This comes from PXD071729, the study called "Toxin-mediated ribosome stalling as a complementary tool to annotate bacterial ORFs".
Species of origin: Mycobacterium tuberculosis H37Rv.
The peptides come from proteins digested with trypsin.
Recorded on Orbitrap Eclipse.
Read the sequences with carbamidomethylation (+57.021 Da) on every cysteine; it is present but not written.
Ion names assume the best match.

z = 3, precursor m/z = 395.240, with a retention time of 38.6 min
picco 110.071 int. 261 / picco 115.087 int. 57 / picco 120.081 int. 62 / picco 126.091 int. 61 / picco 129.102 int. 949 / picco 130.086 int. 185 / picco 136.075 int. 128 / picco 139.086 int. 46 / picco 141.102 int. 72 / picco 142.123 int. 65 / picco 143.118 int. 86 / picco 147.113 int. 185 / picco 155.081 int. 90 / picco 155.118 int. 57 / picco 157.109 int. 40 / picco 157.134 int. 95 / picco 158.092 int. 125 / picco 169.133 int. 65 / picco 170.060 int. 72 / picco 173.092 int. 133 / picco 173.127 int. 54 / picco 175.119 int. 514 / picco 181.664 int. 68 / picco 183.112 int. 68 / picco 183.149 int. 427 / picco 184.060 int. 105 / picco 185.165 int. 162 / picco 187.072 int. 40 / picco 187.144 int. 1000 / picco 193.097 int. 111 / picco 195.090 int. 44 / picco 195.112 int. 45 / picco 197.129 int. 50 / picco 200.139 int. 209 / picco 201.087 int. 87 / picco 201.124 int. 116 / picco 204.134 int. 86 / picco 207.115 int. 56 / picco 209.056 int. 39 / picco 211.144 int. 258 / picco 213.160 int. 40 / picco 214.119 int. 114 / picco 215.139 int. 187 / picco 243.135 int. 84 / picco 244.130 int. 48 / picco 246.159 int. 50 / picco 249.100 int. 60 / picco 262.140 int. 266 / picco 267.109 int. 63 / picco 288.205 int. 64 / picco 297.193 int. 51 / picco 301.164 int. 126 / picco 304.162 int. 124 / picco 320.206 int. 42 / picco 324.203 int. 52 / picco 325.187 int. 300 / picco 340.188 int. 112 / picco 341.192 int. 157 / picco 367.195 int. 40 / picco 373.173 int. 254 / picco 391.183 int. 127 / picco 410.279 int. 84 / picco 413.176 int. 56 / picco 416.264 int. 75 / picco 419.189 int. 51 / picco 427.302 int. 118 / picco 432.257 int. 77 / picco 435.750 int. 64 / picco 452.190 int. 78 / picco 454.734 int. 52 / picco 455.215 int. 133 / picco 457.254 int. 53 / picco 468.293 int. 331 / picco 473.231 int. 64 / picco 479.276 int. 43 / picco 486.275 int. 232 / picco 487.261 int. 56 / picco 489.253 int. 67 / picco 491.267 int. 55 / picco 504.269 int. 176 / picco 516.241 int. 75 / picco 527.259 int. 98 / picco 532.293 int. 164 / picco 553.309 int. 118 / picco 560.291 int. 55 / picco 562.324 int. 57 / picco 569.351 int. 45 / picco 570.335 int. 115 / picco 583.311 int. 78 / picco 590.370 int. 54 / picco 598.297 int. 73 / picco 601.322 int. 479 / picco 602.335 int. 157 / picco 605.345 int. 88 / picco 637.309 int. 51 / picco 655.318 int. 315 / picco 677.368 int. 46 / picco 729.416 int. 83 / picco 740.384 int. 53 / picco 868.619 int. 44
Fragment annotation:
mz,ion
147.11,y1
262.14,y2
391.18,y3
504.27,y4
601.32,y5
301.16,y5^2+
729.42,y6
129.10,y1-H2O
130.09,y1-NH3
244.13,y2-H2O
373.17,y3-H2O
583.31,y5-H2O
211.14,b2-NH3
324.20,b3-H2O
325.19,b3-NH3
340.19,int(PLE)
455.22,int(PLED)
Best candidate: KVNIKPLEDK 0.99
Mods: none
Formula: C53H94N14O16
Theoretical neutral mass: 1182.6972 Da
Intensity explained: 30%
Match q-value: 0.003
Species: Mycobacterium tuberculosis
Measured neutral mass: 1182.698 Da
Peptide ends: one end was not made by the enzyme